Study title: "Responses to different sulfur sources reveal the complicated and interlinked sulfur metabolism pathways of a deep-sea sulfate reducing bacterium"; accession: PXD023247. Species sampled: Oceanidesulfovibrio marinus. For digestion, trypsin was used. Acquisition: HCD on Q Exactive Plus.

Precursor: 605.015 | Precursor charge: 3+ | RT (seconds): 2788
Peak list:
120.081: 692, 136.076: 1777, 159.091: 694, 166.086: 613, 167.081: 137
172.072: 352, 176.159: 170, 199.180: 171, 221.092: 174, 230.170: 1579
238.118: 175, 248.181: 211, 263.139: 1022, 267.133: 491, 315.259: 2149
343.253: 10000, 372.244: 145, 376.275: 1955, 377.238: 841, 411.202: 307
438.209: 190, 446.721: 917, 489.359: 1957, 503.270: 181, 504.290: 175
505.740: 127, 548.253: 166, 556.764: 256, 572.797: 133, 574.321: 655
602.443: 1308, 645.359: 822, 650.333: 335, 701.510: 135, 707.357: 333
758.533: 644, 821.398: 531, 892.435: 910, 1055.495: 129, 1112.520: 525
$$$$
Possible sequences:
* [+229.1629]-DASFGNAYGVLIK[+229.1629], probability 99%
Calculated mass: 1812.0187 Da
Share of listed intensity explained: 38%
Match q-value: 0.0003
Measured neutral mass: 1812.023 Da
Order not fixed by the main ion series: D1-S3
Assigned peaks: {"120.08": "imm(F)", "136.08": "imm(Y)", "230.17": "intact tag", "376.28": "y1", "489.36": "y2", "503.27": "b3", "602.44": "y3", "650.33": "b4", "701.51": "y4", "707.36": "b5", "758.53": "y5", "821.40": "b6", "892.44": "b7", "1055.50": "b8", "1112.52": "b9"}